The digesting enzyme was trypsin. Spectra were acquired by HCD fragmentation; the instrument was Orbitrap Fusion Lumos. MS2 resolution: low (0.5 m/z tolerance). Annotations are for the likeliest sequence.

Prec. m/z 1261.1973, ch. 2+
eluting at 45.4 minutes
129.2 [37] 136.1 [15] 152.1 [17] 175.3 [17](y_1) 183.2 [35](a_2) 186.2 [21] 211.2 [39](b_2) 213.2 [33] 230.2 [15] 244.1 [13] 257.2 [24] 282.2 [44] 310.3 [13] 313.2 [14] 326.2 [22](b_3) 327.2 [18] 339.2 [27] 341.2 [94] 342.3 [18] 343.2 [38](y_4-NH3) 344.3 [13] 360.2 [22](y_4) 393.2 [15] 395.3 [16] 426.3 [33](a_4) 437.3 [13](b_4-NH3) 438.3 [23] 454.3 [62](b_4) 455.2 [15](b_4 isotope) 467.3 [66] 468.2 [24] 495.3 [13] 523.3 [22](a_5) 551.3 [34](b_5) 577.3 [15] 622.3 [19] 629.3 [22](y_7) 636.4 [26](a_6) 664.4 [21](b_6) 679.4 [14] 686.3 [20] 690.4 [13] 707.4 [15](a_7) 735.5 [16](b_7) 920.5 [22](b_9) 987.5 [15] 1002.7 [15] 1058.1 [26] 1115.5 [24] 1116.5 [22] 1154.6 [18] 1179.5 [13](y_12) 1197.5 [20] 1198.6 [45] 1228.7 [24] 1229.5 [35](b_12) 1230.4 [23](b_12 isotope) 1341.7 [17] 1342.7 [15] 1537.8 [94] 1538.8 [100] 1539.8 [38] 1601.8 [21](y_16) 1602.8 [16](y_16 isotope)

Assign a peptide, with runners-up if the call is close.
LPDQPLAGKPVLIQTSSM(+15.99)GVIGGAR (99%)

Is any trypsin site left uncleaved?
None present.